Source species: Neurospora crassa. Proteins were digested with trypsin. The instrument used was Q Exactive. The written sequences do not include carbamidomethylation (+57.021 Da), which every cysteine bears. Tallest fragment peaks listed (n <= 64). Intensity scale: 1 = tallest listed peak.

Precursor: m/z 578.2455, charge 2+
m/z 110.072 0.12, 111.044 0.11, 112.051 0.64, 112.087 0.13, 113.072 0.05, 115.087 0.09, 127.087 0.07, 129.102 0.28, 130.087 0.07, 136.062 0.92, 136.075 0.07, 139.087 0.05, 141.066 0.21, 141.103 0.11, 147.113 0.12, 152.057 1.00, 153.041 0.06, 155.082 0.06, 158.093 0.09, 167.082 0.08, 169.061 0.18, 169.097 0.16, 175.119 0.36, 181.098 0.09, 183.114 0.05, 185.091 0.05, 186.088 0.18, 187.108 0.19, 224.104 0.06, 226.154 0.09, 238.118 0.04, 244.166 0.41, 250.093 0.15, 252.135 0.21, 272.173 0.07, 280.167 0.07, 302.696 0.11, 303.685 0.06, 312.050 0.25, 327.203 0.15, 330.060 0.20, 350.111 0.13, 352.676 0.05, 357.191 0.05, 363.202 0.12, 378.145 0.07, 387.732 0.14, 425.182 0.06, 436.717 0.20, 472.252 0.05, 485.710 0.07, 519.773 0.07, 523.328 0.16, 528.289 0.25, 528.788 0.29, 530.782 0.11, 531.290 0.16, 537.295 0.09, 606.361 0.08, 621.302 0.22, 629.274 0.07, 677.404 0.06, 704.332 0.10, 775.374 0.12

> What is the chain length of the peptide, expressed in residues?
Number of residues: 10.

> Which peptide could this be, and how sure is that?
ANPAT[Phospho]PVT[Phospho]PK [99%]

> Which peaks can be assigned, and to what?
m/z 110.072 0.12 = n/a, 111.044 0.11 = n/a, 112.051 0.64 = n/a, 112.087 0.13 = n/a, 113.072 0.05 = n/a, 115.087 0.09 = n/a, 127.087 0.07 = n/a, 129.102 0.28 = y1-H2O, 130.087 0.07 = y1-NH3, 136.062 0.92 = n/a, 136.075 0.07 = n/a, 139.087 0.05 = n/a, 141.066 0.21 = n/a, 141.103 0.11 = n/a, 147.113 0.12 = y1, 152.057 1.00 = n/a, 153.041 0.06 = n/a, 155.082 0.06 = n/a, 158.093 0.09 = a2, 167.082 0.08 = n/a, 169.061 0.18 = b2-NH3, 169.097 0.16 = n/a, 175.119 0.36 = n/a, 181.098 0.09 = n/a, 183.114 0.05 = n/a, 185.091 0.05 = n/a, 186.088 0.18 = b2, 187.108 0.19 = n/a, 224.104 0.06 = n/a, 226.154 0.09 = y2-H2O, 238.118 0.04 = n/a, 244.166 0.41 = y2, 250.093 0.15 = n/a, 252.135 0.21 = n/a, 272.173 0.07 = n/a, 280.167 0.07 = n/a, 302.696 0.11 = n/a, 303.685 0.06 = n/a, 312.050 0.25 = n/a, 327.203 0.15 = y3-H3PO4, 330.060 0.20 = n/a, 350.111 0.13 = int. PAT[Phospho], 352.676 0.05 = y6-H3PO4++, 357.191 0.05 = n/a, 363.202 0.12 = n/a, 378.145 0.07 = int. T[Phospho]PV, 387.732 0.14 = n/a, 425.182 0.06 = y3, 436.717 0.20 = y8-H3PO4++, 472.252 0.05 = n/a, 485.710 0.07 = y8++, 519.773 0.07 = n/a, 523.328 0.16 = y5-H3PO4, 528.289 0.25 = n/a, 528.788 0.29 = n/a, 530.782 0.11 = n/a, 531.290 0.16 = n/a, 537.295 0.09 = n/a, 606.361 0.08 = n/a, 621.302 0.22 = y5, 629.274 0.07 = n/a, 677.404 0.06 = n/a, 704.332 0.10 = n/a, 775.374 0.12 = y7-H3PO4